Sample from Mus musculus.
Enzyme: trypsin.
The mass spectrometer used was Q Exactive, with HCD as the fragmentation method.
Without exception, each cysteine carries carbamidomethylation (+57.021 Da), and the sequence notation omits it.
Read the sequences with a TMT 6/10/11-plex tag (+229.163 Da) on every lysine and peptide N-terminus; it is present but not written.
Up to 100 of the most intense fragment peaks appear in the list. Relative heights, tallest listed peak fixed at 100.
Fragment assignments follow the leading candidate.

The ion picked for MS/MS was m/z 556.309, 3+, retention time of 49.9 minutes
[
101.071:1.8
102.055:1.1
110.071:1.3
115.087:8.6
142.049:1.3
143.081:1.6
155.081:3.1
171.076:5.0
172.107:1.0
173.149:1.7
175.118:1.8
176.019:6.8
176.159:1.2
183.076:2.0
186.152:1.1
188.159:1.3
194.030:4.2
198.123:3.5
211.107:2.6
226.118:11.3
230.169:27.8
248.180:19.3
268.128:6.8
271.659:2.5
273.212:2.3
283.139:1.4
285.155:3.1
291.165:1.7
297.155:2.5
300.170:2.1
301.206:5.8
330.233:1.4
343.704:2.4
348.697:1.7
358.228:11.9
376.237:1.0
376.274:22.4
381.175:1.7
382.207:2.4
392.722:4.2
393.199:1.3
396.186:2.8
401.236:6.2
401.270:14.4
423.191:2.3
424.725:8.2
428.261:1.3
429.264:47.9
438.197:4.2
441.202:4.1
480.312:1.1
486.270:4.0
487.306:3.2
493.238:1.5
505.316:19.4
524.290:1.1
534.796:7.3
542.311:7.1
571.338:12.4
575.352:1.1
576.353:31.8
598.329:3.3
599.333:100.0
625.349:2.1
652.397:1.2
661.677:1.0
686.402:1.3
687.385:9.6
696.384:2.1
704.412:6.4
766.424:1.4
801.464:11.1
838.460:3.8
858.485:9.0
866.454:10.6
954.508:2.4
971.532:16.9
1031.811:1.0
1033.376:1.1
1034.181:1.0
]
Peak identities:
y1	376.274
y2	505.316
y3	576.353
y4	704.412
y5	801.464
y5^2+	401.236
y6	858.485
y7	971.532
y7^2+	486.270
y8^2+	534.796
b1	301.206
b2	358.228
b3	429.264
b4	542.311
b5	599.333
b6	696.384
b8	866.454
y2-H2O	487.306
y4-H2O	686.402
y4-NH3	687.385
y4-H2O^2+	343.704
y5-NH3^2+	392.722
y7-NH3	954.508
a1	273.212
a2	330.233
a3	401.270
a5	571.338
a8	838.460
internal-P[+15.9949]G-CO	143.081
internal-GP	155.081
internal-P[+15.9949]G	171.076
internal-PQ-CO	198.123
internal-PP[+15.9949]	211.107
internal-PQ	226.118
internal-P[+15.9949]GP	268.128
internal-GPQ	283.139
internal-PQA	297.155
internal-P[+15.9949]GPP[+15.9949]	381.175
internal-P[+15.9949]GPQ	396.186
internal-P[+15.9949]GPP[+15.9949]G	438.197
internal-PP[+15.9949]GPQ	493.238
imm Q	101.071
imm E	102.055
cleaved tag	230.169
Proposed peptides:
* AGAP[+15.9949]GPP[+15.9949]GPQAEK - probable, 90%
Mods: oxidation on P4 and oxidation on P7; Monoisotopic mass: 1665.9092 Da; Explained intensity: 82%; Cleavages seen: 12 of 12; Protein's organism: Mus musculus; Observed mass: 1665.905 Da; Stretches of unproven order: none